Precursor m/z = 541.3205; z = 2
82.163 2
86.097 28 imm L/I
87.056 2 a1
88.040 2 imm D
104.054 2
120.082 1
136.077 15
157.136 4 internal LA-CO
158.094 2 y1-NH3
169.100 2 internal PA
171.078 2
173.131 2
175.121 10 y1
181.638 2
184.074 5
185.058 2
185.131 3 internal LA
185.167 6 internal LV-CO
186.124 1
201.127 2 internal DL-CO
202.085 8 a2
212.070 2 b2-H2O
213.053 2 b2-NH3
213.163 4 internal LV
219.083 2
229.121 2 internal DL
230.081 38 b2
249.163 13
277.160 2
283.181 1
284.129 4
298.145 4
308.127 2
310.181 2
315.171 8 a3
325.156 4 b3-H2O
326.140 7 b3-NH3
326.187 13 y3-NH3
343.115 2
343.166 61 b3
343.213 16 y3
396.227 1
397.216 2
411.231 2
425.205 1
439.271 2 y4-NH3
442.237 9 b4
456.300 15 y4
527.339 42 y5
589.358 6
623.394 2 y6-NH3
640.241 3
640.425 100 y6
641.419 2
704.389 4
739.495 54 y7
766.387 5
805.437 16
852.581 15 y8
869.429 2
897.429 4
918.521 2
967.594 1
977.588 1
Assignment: NDLVLALPAR (0.99)
Calculated monoisotopic mass: 1080.6291 Da
Precursor mass error: -2.5 ppm
Intensity explained: 79%
Cleavages seen: 7 of 9
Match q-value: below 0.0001
Observed mass: 1080.626 Da
Order not shown by the fragments: N1-D2, P8-A9
Further peaks fit a co-eluting peptide: YLTDGMLLR [z=2] - 277.160 = b2, 589.358 = y5, 704.389 = y6, 805.437 = y7, 918.521 = y8

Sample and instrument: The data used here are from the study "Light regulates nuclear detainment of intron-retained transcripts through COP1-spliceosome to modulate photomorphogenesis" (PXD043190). The sample was sourced from Arabidopsis thaliana. The sample: genotype: DCS2 overexpression (YFP tag); treatment: immunoprecipitation bait DCS2 (YFP tag). Proteins were proteolysed with trypsin. Mass spectrometer: Orbitrap Fusion. Fragmentation method: HCD.